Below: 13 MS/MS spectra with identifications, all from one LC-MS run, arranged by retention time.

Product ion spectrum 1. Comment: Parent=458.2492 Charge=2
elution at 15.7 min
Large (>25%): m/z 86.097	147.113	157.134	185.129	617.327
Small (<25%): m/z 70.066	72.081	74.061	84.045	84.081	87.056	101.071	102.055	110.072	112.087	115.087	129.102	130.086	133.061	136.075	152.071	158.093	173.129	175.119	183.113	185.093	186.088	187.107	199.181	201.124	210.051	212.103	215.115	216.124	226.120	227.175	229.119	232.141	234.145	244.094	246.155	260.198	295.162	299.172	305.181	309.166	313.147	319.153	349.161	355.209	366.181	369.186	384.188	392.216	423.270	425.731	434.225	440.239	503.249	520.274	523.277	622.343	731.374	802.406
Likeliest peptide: LANPQSASK
Estimated confidence: 99%
Modified residues: none
Molecular formula: C38H66N12O14
Error: +1.9 ppm
Fragment assignments:
m/z 70.066: P immonium
m/z 84.045: Q-NH3 immonium
m/z 84.081: K-NH3 immonium
m/z 86.097: L/I immonium
m/z 87.056: N immonium
m/z 101.071: Q immonium
m/z 129.102: y1-H2O
m/z 130.086: y1-NH3
m/z 147.113: y1
m/z 157.134: a2
m/z 158.093: AN-CO internal
m/z 185.129: b2
m/z 186.088: AN internal
m/z 212.103: NP internal
m/z 226.120: PQ internal
m/z 234.145: y2
m/z 299.172: b3
m/z 305.181: y3
m/z 309.166: y6²⁺
m/z 384.188: PQSA internal
m/z 392.216: y4
m/z 503.249: y5-NH3
m/z 520.274: y5
m/z 617.327: y6
m/z 731.374: y7
m/z 802.406: y8

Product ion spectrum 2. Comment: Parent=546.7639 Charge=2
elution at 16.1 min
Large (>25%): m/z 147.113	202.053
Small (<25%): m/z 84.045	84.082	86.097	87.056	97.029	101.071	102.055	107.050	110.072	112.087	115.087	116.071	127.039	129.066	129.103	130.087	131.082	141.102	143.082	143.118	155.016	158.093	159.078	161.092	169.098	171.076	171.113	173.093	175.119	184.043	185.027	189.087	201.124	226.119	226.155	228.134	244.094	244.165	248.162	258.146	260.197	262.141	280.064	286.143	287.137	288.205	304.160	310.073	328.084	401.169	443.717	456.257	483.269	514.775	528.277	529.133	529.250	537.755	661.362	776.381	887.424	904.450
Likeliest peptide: STQDENSALK
Estimated confidence: 99%
Modified residues: none
Molecular formula: C43H73N13O20
Error: +3.4 ppm
Fragment assignments:
m/z 84.045: E-H2O immonium
m/z 84.082: K-NH3 immonium
m/z 86.097: L/I immonium
m/z 87.056: N immonium
m/z 101.071: Q immonium
m/z 102.055: E immonium
m/z 129.103: y1-H2O
m/z 130.087: y1-NH3
m/z 147.113: y1
m/z 161.092: a2
m/z 171.076: b2-H2O
m/z 189.087: b2
m/z 258.146: y5-NH3²⁺
m/z 260.197: y2
m/z 443.717: y8-H2O²⁺
m/z 537.755: prec-H2O²⁺
m/z 661.362: y6
m/z 776.381: y7
m/z 887.424: y8-NH3
m/z 904.450: y8

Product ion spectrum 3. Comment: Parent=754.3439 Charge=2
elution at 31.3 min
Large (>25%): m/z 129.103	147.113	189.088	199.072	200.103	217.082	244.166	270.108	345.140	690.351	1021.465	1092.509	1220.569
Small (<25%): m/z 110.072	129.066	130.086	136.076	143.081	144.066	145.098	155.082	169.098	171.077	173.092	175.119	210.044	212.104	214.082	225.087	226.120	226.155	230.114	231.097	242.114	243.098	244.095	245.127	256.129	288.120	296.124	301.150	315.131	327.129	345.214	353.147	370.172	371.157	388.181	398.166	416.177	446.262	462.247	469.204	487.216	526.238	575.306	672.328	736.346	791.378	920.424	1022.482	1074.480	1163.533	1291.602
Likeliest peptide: DTAGAATETDETTPK
Estimated confidence: 99%
Modified residues: none
Molecular formula: C60H98N16O29
Error: +3.1 ppm
Fragment assignments:
m/z 129.066: AG internal
m/z 129.103: y1-H2O
m/z 130.086: y1-NH3
m/z 143.081: AA internal
m/z 145.098: TA-CO internal
m/z 147.113: y1
m/z 155.082: TA-H2O internal
m/z 173.092: TA internal
m/z 189.088: a2
m/z 199.072: b2-H2O
m/z 200.103: AGA internal
m/z 212.104: TAG-H2O internal
m/z 217.082: b2
m/z 226.155: y2-H2O
m/z 230.114: TAG internal
m/z 231.097: TE internal
m/z 244.166: y2
m/z 270.108: b3-H2O
m/z 288.120: b3
m/z 301.150: TAGA internal
m/z 327.129: b4-H2O
m/z 345.140: b4
m/z 345.214: y3
m/z 388.181: a5
m/z 398.166: b5-H2O
m/z 416.177: b5
m/z 446.262: y4
m/z 469.204: b6-H2O
m/z 487.216: b6
m/z 575.306: y5
m/z 672.328: y6-H2O
m/z 791.378: y7
m/z 920.424: y8
m/z 1021.465: y9
m/z 1092.509: y10
m/z 1163.533: y11
m/z 1220.569: y12
m/z 1291.602: y13

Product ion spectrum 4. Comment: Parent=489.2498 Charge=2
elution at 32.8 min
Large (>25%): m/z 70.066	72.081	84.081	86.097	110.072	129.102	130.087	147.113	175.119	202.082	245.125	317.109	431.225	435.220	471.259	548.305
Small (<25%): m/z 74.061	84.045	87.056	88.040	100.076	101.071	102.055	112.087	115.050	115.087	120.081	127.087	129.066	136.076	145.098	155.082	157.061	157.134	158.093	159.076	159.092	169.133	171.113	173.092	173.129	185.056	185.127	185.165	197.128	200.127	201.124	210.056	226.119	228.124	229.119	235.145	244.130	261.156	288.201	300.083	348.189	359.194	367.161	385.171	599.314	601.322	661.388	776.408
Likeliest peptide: SNDLLSSNK
Estimated confidence: 99%
Modified residues: none
Molecular formula: C39H68N12O17
Error: +2.6 ppm
Fragment assignments:
m/z 84.081: K-NH3 immonium
m/z 86.097: L/I immonium
m/z 87.056: N immonium
m/z 88.040: D immonium
m/z 129.102: y1-H2O
m/z 130.087: y1-NH3
m/z 147.113: y1
m/z 185.056: b2-NH3
m/z 202.082: b2
m/z 244.130: y2-NH3
m/z 261.156: y2
m/z 300.083: b3-NH3
m/z 317.109: b3
m/z 348.189: y3
m/z 435.220: y4
m/z 548.305: y5
m/z 661.388: y6
m/z 776.408: y7

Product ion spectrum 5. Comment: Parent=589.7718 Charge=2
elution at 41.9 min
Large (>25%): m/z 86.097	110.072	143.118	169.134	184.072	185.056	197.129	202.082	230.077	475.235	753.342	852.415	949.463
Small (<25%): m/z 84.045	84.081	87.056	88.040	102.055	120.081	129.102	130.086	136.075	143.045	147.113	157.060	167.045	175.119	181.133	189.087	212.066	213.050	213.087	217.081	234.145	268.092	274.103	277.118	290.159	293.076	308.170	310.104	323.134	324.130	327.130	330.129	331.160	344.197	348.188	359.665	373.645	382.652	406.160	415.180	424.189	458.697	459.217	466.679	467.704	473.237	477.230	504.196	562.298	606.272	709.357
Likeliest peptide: NDPVFEENSK
Estimated confidence: 99%
Modified residues: none
Molecular formula: C50H75N13O20
Error: +3.3 ppm
Fragment assignments:
m/z 84.045: E-H2O immonium
m/z 84.081: K-NH3 immonium
m/z 87.056: a1
m/z 88.040: D immonium
m/z 102.055: E immonium
m/z 120.081: F immonium
m/z 129.102: y1-H2O
m/z 130.086: y1-NH3
m/z 147.113: y1
m/z 169.134: PV-CO internal
m/z 197.129: PV internal
m/z 202.082: a2
m/z 212.066: b2-H2O
m/z 213.050: b2-NH3
m/z 213.087: DP internal
m/z 230.077: b2
m/z 234.145: y2
m/z 277.118: FE internal
m/z 310.104: b3-NH3
m/z 327.130: b3
m/z 331.160: y3-NH3
m/z 344.197: PVF internal
m/z 348.188: y3
m/z 406.160: FEE internal
m/z 459.217: y4-H2O
m/z 473.237: PVFE internal
m/z 475.235: y8²⁺
m/z 477.230: y4
m/z 606.272: y5
m/z 753.342: y6
m/z 852.415: y7
m/z 949.463: y8

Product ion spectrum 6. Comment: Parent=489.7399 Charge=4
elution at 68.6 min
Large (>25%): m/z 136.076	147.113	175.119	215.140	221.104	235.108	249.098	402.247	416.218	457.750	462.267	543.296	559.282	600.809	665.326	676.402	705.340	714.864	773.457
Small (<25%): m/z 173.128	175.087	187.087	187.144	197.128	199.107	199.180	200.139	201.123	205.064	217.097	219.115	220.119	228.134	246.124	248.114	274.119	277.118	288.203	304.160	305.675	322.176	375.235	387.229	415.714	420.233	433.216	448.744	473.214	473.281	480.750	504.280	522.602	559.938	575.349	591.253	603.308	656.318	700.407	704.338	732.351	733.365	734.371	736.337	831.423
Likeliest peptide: DFQHVEDNRDQGLNIR
Estimated confidence: 99%
Modified residues: none
Molecular formula: C81H126N28O29
Error: +3.0 ppm
Fragment assignments:
m/z 175.119: y1
m/z 235.108: a2
m/z 288.203: y2
m/z 402.247: y3
m/z 522.602: y13³⁺
m/z 543.296: y9²⁺
m/z 600.809: y10²⁺
m/z 656.318: y11-H2O²⁺
m/z 665.326: y11²⁺
m/z 700.407: y6
m/z 714.864: y12²⁺

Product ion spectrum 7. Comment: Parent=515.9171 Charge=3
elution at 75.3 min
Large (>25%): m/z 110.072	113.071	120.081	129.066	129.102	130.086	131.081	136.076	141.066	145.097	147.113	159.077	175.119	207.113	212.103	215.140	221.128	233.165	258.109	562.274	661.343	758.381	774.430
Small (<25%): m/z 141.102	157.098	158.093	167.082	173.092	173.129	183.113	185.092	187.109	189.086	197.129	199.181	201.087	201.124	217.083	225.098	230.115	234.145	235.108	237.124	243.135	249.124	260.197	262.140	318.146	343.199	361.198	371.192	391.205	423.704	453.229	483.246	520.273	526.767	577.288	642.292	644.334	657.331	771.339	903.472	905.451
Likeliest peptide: GTAYTFFTHTNASK
Estimated confidence: 99%
Modified residues: none
Molecular formula: C70H100N18O22
Error: +2.3 ppm
Fragment assignments:
m/z 110.072: H immonium
m/z 120.081: F immonium
m/z 129.102: y1-H2O
m/z 130.086: y1-NH3
m/z 131.081: a2
m/z 136.076: Y immonium
m/z 141.066: b2-H2O
m/z 147.113: y1
m/z 159.077: b2
m/z 212.103: b3-H2O
m/z 230.115: b3
m/z 234.145: y2
m/z 453.229: y8²⁺
m/z 520.273: y5
m/z 526.767: y9²⁺
m/z 577.288: y10²⁺
m/z 657.331: y6
m/z 758.381: y7
m/z 905.451: y8

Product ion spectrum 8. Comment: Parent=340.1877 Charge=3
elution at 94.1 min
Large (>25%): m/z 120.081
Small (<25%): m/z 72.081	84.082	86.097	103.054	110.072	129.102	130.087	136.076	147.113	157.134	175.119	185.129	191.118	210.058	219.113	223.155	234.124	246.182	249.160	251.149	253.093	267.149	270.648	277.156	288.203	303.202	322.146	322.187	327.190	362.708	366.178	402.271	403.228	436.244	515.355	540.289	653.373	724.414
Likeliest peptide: FFALHDLR
Estimated confidence: 99%
Modified residues: none
Molecular formula: C49H71N13O11
Error: +1.6 ppm
Fragment assignments:
m/z 86.097: L/I immonium
m/z 110.072: H immonium
m/z 120.081: F immonium
m/z 157.134: AL-CO internal
m/z 175.119: y1
m/z 185.129: AL internal
m/z 191.118: FA-CO internal
m/z 219.113: FA internal
m/z 223.155: LH-CO internal
m/z 251.149: LH internal
m/z 253.093: HD internal
m/z 267.149: a2
m/z 270.648: y4²⁺
m/z 288.203: y2
m/z 322.187: ALH internal
m/z 327.190: y5²⁺
m/z 362.708: y6²⁺
m/z 366.178: b3
m/z 403.228: y3
m/z 436.244: y7²⁺
m/z 540.289: y4
m/z 653.373: y5
m/z 724.414: y6

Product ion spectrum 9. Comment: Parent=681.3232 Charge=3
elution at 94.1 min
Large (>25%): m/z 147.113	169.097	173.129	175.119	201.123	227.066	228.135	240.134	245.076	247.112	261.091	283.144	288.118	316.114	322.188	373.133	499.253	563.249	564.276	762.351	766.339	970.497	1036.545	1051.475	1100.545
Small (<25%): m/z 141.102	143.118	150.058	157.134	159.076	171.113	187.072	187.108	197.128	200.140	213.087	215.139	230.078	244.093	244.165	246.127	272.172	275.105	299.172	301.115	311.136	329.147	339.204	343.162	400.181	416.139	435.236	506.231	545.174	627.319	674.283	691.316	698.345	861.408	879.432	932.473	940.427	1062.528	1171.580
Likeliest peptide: (ac)-SDAGGDVQVAPAAVAQGPM(ox)DK
Estimated confidence: 99%
Modified residues: acetylation on the N-terminus and oxidation on M19
Molecular formula: C84H136N24O33S
Error: +2.7 ppm
Fragment assignments:
m/z 147.113: y1
m/z 227.066: b2-H2O
m/z 230.078: GGD internal
m/z 240.134: APA internal
m/z 244.093: DAG internal
m/z 245.076: b2
m/z 288.118: a3
m/z 299.172: QVA internal
m/z 301.115: DAGG internal
m/z 316.114: b3
m/z 329.147: GGDV internal
m/z 339.204: VAPA internal
m/z 343.162: DVQ internal
m/z 373.133: b4
m/z 400.181: GDVQ internal
m/z 499.253: y5-CH4SO
m/z 506.231: y4
m/z 545.174: b6
m/z 563.249: y5
m/z 627.319: y13-NH3²⁺
m/z 674.283: y6-NH3
m/z 691.316: y6
m/z 698.345: y7-CH4SO
m/z 762.351: y7
m/z 861.408: y8
m/z 1036.545: y11-CH4SO
m/z 1100.545: y11
m/z 1171.580: y12

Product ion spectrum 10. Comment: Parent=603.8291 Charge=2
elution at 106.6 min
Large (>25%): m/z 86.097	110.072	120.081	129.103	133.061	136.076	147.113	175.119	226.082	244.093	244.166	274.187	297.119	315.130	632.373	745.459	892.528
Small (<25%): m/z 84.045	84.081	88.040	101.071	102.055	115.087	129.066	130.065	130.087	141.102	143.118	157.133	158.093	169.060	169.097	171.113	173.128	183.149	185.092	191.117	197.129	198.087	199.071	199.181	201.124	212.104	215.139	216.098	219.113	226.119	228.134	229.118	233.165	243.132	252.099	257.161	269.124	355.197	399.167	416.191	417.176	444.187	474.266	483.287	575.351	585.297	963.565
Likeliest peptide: ENAFLGSTLVR
Estimated confidence: 99%
Modified residues: none
Molecular formula: C53H87N15O17
Error: +2.7 ppm
Fragment assignments:
m/z 84.045: E-H2O immonium
m/z 86.097: L/I immonium
m/z 102.055: a1
m/z 120.081: F immonium
m/z 143.118: LG-CO internal
m/z 158.093: y1-NH3
m/z 171.113: LG internal
m/z 175.119: y1
m/z 191.117: AF-CO internal
m/z 197.129: TL-H2O internal
m/z 215.139: TL internal
m/z 216.098: a2
m/z 219.113: AF internal
m/z 226.082: b2-H2O
m/z 244.093: b2
m/z 257.161: y2-NH3
m/z 274.187: y2
m/z 297.119: b3-H2O
m/z 315.130: b3
m/z 444.187: b4-H2O
m/z 575.351: y5
m/z 632.373: y6
m/z 745.459: y7
m/z 892.528: y8
m/z 963.565: y9

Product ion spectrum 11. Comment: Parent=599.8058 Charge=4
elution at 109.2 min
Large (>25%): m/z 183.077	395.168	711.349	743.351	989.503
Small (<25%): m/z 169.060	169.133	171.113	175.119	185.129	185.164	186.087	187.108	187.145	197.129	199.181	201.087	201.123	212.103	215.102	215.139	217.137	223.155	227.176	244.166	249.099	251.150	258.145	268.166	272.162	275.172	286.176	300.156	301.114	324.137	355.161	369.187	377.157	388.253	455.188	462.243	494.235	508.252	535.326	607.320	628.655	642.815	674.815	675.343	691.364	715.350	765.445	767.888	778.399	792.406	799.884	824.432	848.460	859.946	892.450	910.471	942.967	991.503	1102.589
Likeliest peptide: ANDVLTAIIHGM(ox)RPEESSANVR
Estimated confidence: 90%
Modified residues: oxidation on M12
Molecular formula: C99H166N32O35S
Error: +1.1 ppm
Fragment assignments:
m/z 169.060: b2-NH3
m/z 175.119: y1
m/z 186.087: b2
m/z 301.114: b3
m/z 628.655: y17³⁺
m/z 642.815: y12-CH4SO²⁺
m/z 674.815: y12²⁺
m/z 711.349: y13-CH4SO²⁺
m/z 743.351: y13²⁺
m/z 767.888: y14-CH4SO²⁺
m/z 799.884: y14²⁺

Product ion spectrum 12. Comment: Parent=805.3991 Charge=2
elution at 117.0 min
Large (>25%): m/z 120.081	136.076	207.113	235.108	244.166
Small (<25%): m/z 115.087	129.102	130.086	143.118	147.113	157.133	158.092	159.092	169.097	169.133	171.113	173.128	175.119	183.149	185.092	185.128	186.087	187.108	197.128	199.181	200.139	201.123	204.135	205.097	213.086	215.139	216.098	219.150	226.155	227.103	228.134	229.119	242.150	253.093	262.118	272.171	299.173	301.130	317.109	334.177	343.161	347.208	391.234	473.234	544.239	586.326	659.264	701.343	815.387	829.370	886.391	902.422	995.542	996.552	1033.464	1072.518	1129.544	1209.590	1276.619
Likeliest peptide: AYVFGGLSNDLNDPK
Estimated confidence: 99%
Modified residues: none
Molecular formula: C72H108N18O24
Error: +3.3 ppm
Fragment assignments:
m/z 120.081: F immonium
m/z 129.102: y1-H2O
m/z 130.086: y1-NH3
m/z 136.076: Y immonium
m/z 143.118: GL-CO internal
m/z 147.113: y1
m/z 171.113: GL internal
m/z 173.128: LS-CO internal
m/z 185.092: DP-CO internal
m/z 200.139: LN-CO internal
m/z 201.123: LS internal
m/z 205.097: FG internal
m/z 207.113: a2
m/z 213.086: DP internal
m/z 226.155: y2-H2O
m/z 228.134: LN internal
m/z 229.119: DL internal
m/z 235.108: b2
m/z 244.166: y2
m/z 262.118: FGG internal
m/z 317.109: SND internal
m/z 334.177: b3
m/z 343.161: NDL internal
m/z 473.234: y4
m/z 586.326: y5
m/z 701.343: y6
m/z 815.387: y7
m/z 902.422: y8
m/z 1072.518: y10
m/z 1129.544: y11
m/z 1276.619: y12

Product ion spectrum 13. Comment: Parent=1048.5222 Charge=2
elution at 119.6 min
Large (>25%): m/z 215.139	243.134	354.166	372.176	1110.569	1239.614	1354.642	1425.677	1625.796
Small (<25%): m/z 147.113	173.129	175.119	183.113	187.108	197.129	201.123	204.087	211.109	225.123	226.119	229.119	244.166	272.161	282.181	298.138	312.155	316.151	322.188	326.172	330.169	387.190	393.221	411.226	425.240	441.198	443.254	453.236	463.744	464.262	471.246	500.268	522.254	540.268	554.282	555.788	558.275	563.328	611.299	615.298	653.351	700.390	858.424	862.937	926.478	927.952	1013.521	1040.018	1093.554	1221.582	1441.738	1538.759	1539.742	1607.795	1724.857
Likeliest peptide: EIEVSLADEPSPEHVAAFR
Estimated confidence: 99%
Modified residues: none
Molecular formula: C92H142N24O32
Error: +3.6 ppm
Fragment assignments:
m/z 173.129: SL-CO internal
m/z 175.119: y1
m/z 183.113: SL-H2O internal
m/z 187.108: VS internal
m/z 201.123: SL internal
m/z 211.109: EV-H2O internal
m/z 215.139: a2
m/z 225.123: b2-H2O
m/z 229.119: EV internal
m/z 243.134: b2
m/z 272.161: SLA internal
m/z 298.138: EVS-H2O internal
m/z 316.151: EVS internal
m/z 322.188: y2
m/z 354.166: b3-H2O
m/z 372.176: b3
m/z 387.190: SLAD internal
m/z 393.221: y3
m/z 443.254: a4
m/z 453.236: b4-H2O
m/z 464.262: y4
m/z 471.246: b4
m/z 540.268: b5-H2O
m/z 555.788: y10²⁺
m/z 558.275: b5
m/z 563.328: y5
m/z 611.299: y11-H2O²⁺
m/z 653.351: b6-H2O
m/z 700.390: y6
m/z 862.937: y16²⁺
m/z 926.478: y8
m/z 1013.521: y9
m/z 1040.018: prec-NH3²⁺
m/z 1093.554: y10-NH3
m/z 1110.569: y10
m/z 1239.614: y11
m/z 1354.642: y12
m/z 1425.677: y13
m/z 1538.759: y14
m/z 1607.795: y15-H2O
m/z 1625.796: y15
m/z 1724.857: y16

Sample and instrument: The study's record names Caenorhabditis elegans and Homo sapiens. enzyme=trypsin. Setup: Q Exactive HF, HCD.